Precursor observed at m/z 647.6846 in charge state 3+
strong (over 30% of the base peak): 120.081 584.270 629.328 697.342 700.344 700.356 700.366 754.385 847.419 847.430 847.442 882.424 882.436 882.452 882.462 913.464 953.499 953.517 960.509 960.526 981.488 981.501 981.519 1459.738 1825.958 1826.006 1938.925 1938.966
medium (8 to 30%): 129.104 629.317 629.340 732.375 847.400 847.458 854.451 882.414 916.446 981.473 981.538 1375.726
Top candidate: RPSENLGQVLFGERIEP
Conf.: good, 90%
Modifications: none; Elemental formula: C85H137N25O27; Intensity explained: 36%; Backbone bonds with an ion: 7 of 16; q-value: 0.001; From protein: Transmembrane 9 superfamily member 2 (TM9SF2, Q99805); Residues the ladder does not order: R1-N5, L6-G7, G12-E16
Assigned peaks: b16++ = 913.464; b16+ = 1825.958; y7+ = 847.430; y6+ = 700.366; b8+ = 882.436; b9+ = 981.519; y8+ = 960.509; imm. F = 120.081; a9+ = 953.517; b5+ = 584.270; b7+ = 754.385; a8+ = 854.451

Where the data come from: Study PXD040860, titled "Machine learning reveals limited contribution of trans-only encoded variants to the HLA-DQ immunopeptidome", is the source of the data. The material is from Homo sapiens. Sample conditions: run type: fraction series; strain: IHW09084; material: HLA-homozygous B lymphoblastoid cells; medium: RPMI with 15% fetal bovine serum and sodium pyruvate; extract: HLA-DQ-bound peptides (SPVL3 antibody affinity eluate); fraction: RP-HPLC fraction 24. No protease digestion was performed before the peptides were measured. Data acquired on TripleTOF 5600.